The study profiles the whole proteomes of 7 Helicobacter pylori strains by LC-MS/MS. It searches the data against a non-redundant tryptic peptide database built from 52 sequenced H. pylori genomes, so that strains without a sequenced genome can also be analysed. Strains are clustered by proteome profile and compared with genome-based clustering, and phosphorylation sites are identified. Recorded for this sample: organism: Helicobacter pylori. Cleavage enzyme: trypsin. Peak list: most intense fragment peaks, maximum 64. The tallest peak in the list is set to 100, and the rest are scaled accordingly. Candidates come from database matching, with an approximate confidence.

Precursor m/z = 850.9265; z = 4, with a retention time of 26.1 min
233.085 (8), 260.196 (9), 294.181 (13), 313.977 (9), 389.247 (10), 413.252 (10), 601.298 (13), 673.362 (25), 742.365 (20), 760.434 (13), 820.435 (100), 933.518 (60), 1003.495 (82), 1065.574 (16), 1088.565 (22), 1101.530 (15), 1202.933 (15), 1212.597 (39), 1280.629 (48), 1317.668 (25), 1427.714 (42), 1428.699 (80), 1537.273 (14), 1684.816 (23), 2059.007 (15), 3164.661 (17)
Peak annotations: 260.196 (y2); 673.362 (y5); 820.435 (y6); 933.518 (y7); 1280.629 (y10); 1427.714 (y11); 1684.816 (y14); 413.252 (b4); 1003.495 (b9)
Top candidate: KQGVLNM[Oxidation]DTPLTTAETASVFSEMLFFEHLK
Confidence: 90%
Close rivals: none close
Mods: oxidation on M7
Formula: C152H238N36O48S2
Calculated mass: 3399.6731 Da
Intensity explained: 54%
Cleavages seen: 9 of 29
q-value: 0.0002
Measured neutral mass: 3399.677 Da